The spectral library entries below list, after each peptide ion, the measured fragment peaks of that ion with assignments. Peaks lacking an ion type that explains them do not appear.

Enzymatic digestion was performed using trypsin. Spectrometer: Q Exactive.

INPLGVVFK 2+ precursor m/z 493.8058
72.082   15 <imm V>, 84.081   11 <imm K-NH3>, 86.097   100 <imm L/I>, 120.081   12 <imm F>, 129.103   13 <y1-H2O>, 130.087   7 <y1-NH3>, 147.113   11 <y1>, 157.097   1 <int. GV>, 183.150   17 <int. PL-CO>, 200.140   7 <a2>,
211.108   10 <b2-NH3>, 211.144   7 <int. PL>, 228.135   14 <b2>, 256.166   5 <int. GVV>, 268.166   10 <int. PLG>, 270.182   2 <int. LGV>, 276.172   1 <y2-H2O>, 294.181   14 <y2>, 367.234   23 <int. PLGV>, 369.252   1 <int. LGVV>,
393.250   12 <y3>, 466.303   16 <int. PLGVV>, 549.340   29 <y5>, 613.373   4 <int. PLGVVF>, 662.426   16 <y6>, 759.477   56 <y7>, 873.520   1 <y8>
Confidence: 99%

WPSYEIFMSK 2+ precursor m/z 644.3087
104.054   6 <imm M>, 120.081   45 <imm F>, 129.102   27 <y1-H2O>, 130.087   11 <y1-NH3>, 136.076   32 <imm Y>, 147.113   19 <y1>, 159.092   100 <imm W>, 216.135   4 <y2-H2O>, 234.146   28 <y2>, 348.156   5 <y3-NH3>,
365.187   24 <y3>, 380.146   17 <int. SYE>, 477.199   22 <int. PSYE>, 512.251   18 <y4>, 590.279   12 <int. PSYEI>, 625.338   8 <y5>, 737.352   6 <y6-NH3>, 754.375   6 <y6>, 899.416   19 <y7-H2O>, 917.434   6 <y7>,
1004.461   8 <y8>, 1101.528   6 <y9>
Confidence: 99%

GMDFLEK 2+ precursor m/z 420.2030
101.108   4 <imm K>, 102.055   17 <imm E>, 104.053   9 <imm M>, 120.081   100 <imm F>, 129.103   82 <y1-H2O>, 130.086   39 <y1-NH3>, 147.113   66 <y1>, 161.075   76 <a2>, 189.069   27 <b2>, 258.146   50 <y2-H2O>,
276.155   48 <y2>, 371.232   5 <y3-H2O>, 376.187   19 <int. DFL>, 389.240   25 <y3>, 536.312   15 <y4>, 651.335   48 <y5>
Confidence: 99%

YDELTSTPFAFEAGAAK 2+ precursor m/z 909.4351
120.081   36 <imm F>, 129.102   22 <y1-H2O>, 130.086   10 <y1-NH3>, 136.076   89 <imm Y>, 147.113   18 <y1>, 215.139   21 <int. LT>, 218.149   10 <y2>, 245.077   32 <int. DE>, 251.102   35 <a2>, 279.097   100 <b2>,
316.164   19 <int. PFA>, 346.208   21 <y4>, 358.158   13 <int. DEL>, 380.146   10 <a3>, 408.142   69 <b3>, 417.245   25 <y5>, 546.281   18 <y6>, 693.361   15 <y7>, 764.393   12 <y8>, 1008.512   74 <y10>,
1196.599   29 <y12>, 1297.626   21 <y13>
Confidence: 99%